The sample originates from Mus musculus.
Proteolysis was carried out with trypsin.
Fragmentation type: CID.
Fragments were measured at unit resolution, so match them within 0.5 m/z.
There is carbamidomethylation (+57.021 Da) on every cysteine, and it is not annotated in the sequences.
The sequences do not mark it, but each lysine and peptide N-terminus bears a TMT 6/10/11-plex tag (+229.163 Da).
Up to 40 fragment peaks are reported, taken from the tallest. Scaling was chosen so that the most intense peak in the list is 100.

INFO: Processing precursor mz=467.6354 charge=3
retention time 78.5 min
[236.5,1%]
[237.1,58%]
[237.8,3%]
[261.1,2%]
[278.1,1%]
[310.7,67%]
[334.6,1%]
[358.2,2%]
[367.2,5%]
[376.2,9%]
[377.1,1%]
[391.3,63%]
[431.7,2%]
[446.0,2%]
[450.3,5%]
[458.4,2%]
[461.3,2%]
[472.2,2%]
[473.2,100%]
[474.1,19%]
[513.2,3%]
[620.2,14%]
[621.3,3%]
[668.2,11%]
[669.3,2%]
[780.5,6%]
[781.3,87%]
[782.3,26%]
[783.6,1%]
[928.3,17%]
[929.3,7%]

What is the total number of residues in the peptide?
8 residues long.

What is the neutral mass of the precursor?
1399.884 Da, the result of (m/z minus 1.00728) times 3.

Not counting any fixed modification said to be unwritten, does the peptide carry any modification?
No.

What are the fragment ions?
237.1 (y2++), 310.7 (y3++), 367.2 (y4++), 376.2 (y1+), 377.1 (y1+ 13C), 391.3 (b5++), 472.2 (y6++), 473.2 (y2+), 474.1 (y2+ 13C), 620.2 (y3+), 621.3 (y3+ 13C), 668.2 (b4+), 669.3 (b4+ 13C), 781.3 (b5+), 782.3 (b5+ 13C), 928.3 (b6+), 929.3 (b6+ 13C)

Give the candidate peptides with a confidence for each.
EVPLIFPK - 0.99

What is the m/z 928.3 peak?
The peak at m/z 928.3 is b6+: the first 6 residues (EVPLIF), charge 1+.

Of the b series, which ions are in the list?
b4, b5 and b6.

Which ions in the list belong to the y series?
y1, y2, y3, y4 and y6.

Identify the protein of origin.
Acyl-coenzyme A thioesterase 9, mitochondrial (Acot9, Q9R0X4), residues 400 to 407 (shared; other genes: 1).